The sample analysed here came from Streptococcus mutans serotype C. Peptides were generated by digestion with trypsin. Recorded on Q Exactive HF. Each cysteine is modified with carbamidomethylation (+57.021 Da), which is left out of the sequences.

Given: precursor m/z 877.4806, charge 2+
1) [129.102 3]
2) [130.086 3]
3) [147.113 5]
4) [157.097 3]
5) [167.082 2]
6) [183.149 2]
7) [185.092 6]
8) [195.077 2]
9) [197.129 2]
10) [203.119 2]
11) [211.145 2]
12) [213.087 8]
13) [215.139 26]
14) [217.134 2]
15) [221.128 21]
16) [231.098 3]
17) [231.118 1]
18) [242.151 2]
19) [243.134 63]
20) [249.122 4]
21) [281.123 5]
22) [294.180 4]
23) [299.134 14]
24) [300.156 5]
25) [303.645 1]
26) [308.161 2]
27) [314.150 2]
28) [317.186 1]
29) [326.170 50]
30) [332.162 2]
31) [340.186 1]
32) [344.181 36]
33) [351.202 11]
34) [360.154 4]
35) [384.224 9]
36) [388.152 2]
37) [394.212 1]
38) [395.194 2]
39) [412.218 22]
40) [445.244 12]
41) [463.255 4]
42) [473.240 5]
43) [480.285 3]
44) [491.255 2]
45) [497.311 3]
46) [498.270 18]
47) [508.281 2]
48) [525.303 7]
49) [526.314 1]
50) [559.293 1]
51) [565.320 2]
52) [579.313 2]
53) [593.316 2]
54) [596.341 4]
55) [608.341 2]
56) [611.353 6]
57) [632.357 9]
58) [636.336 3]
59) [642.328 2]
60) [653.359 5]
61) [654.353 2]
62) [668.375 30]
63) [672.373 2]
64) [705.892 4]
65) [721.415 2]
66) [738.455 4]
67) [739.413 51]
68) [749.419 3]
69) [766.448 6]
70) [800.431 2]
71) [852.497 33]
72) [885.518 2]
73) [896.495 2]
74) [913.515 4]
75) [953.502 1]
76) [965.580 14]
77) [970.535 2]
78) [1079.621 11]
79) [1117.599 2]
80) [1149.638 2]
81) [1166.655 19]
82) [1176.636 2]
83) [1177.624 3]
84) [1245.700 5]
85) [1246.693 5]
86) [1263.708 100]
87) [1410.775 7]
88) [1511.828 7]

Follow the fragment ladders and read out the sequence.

Precursor m/z 877.4806 at 2+ works out to 1752.947 Da neutral mass.

Starting from water plus a proton (19.018), the y series reads from the C-terminus:
y1 147.113: +128.095 = K
y2 294.180: +147.067 = F
y3 351.202: +57.022 = G
y4 498.270: +147.068 = F
y5 611.353: +113.083 = L/I
y6 668.375: +57.022 = G
y7 739.413: +71.038 = A
y8 852.497: +113.084 = L/I
y9 965.580: +113.083 = L/I
y10 1079.621: +114.041 = N
y11 1166.655: +87.034 = S
y12 1263.708: +97.053 = P
y13 1410.775: +147.067 = F
y14 1511.828: +101.053 = T
The last y ion falls 242.13 short of MH+, which corresponds to perhaps E + L/I, or K + N (order unknown)

The b-ion series, read from the N-terminus, with a start of 1.007 (one proton):
b2 243.134: +242.127 = perhaps E + L/I, or K + N (order unknown)
b3 344.181: +101.047 = T

Result: [242.127 Da]TFPSNLLAGLFGFK, incomplete where a mass is shown. Read L as L or I.

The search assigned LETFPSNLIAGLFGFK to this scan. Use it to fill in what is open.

LE weighs 242.127, for the gap of 242.127.
Calculated mass 1752.945 Da; observed 1752.947 Da.

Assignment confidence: 0.99
Annotation: 129.102 y(1)-H2O | 130.086 y(1)-NH3 | 147.113 y(1) | 157.097 int(PS-CO) | 167.082 int(PS-H2O) | 185.092 int(PS) | 213.087 int(ET-H2O) | 215.139 a(2) | 221.128 int(TF-CO) | 231.098 int(ET) | 242.151 int(IAG) | 243.134 b(2) | 249.122 int(TF) | 281.123 int(PSN-H2O) | 294.180 y(2) | 299.134 int(PSN) | 314.150 int(FPS-H2O) | 326.170 b(3)-H2O | 332.162 int(FPS) | 344.181 b(3) | 351.202 y(3) | 412.218 int(PSNL) | 473.240 b(4)-H2O | 498.270 y(4) | 525.303 int(PSNLI) | 596.341 int(PSNLIA) | 611.353 y(5) | 632.357 y(12)^2 | 668.375 y(6) | 705.892 y(13)^2 | 739.413 y(7) | 852.497 y(8) | 965.580 y(9) | 1079.621 y(10) | 1149.638 y(11)-NH3 | 1166.655 y(11) | 1245.700 y(12)-H2O | 1246.693 y(12)-H2O isotope | 1263.708 y(12) | 1410.775 y(13) | 1511.828 y(14)